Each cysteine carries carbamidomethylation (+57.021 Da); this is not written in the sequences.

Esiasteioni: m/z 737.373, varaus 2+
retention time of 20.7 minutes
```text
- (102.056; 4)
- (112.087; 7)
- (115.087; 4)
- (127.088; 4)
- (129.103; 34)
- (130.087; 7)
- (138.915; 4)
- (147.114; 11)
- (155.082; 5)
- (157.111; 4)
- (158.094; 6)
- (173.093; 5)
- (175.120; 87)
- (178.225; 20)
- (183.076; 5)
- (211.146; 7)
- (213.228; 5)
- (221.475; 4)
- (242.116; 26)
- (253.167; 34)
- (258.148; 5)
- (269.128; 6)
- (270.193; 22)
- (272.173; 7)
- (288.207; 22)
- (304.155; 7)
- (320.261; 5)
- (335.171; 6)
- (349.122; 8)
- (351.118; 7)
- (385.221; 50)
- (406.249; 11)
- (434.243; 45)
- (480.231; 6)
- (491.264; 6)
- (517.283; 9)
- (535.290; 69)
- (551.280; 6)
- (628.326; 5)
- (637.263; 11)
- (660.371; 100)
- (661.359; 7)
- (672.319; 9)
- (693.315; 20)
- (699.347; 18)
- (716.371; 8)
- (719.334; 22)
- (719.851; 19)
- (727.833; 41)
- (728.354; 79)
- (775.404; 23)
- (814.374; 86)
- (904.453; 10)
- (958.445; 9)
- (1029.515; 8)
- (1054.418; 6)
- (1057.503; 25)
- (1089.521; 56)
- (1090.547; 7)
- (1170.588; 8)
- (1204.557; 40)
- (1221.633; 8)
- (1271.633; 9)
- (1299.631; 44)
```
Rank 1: LRDGQEDGSVIER, probability 0.99
Monoisotopic mass: 1472.7219 Da; Intensity explained: 59%; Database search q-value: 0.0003; Order not fixed by the main ion series: L1-R2, G4-Q5, G8-S9
Peak identities: 660.371 is y6; 175.120 is y1; 814.374 is b7; 728.354 is precursor-H2O++; 1089.521 is y10; 385.221 is b3; 1299.631 is b12; 1204.557 is y11; 253.167 is b2-NH3; 1057.503 is b10; 775.404 is y7; 270.193 is b2; 699.347 is b6; 904.453 is y8; 672.319 is y12-NH3++; 1271.633 is a12; 958.445 is b9; 1029.515 is a10; 1170.588 is b11; 112.087 is imm R-NH3; 304.155 is y2; 158.094 is y1-NH3; 157.111 is y1-H2O; 102.056 is imm E

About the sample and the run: Sample details: run type: standard; material: synthetic tryptic peptide pool. Peptides were fragmented with HCD and the spectra were recorded on Orbitrap Fusion ETD. No biological sample was used; the peptides were synthesised.